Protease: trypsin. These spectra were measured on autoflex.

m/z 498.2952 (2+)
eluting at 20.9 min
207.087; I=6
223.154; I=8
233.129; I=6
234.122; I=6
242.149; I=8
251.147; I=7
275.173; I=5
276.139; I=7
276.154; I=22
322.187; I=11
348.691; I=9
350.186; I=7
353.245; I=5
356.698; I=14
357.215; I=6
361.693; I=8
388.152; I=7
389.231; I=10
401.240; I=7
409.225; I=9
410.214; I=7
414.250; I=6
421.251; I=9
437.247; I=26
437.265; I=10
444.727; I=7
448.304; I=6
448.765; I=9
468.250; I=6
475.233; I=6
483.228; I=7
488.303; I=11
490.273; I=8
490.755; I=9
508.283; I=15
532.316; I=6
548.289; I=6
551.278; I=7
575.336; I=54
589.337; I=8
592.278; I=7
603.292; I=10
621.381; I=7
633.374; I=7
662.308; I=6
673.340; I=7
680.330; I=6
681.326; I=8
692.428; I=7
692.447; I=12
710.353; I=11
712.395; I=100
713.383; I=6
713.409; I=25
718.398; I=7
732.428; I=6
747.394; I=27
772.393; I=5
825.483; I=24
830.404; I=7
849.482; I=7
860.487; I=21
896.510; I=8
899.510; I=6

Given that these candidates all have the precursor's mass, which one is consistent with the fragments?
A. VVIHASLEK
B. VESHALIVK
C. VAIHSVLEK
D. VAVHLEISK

C fits best. Matched b and y ion counts: 4 for A, 3 for B, 11 for C and 4 for D.

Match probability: 99%
Marked peaks: y2 at 276.15 | int AIH at 322.19 | y6(2+) at 356.70 | y3 at 389.23 | b4 at 421.25 | int IHSV at 437.25 | y8(2+) at 448.77 | y4 at 488.30 | b5-H2O at 490.27 | b5 at 508.28 | y5 at 575.34 | b6-H2O at 589.34 | y6 at 712.40 | y7 at 825.48 | b8 at 849.48 | y8 at 896.51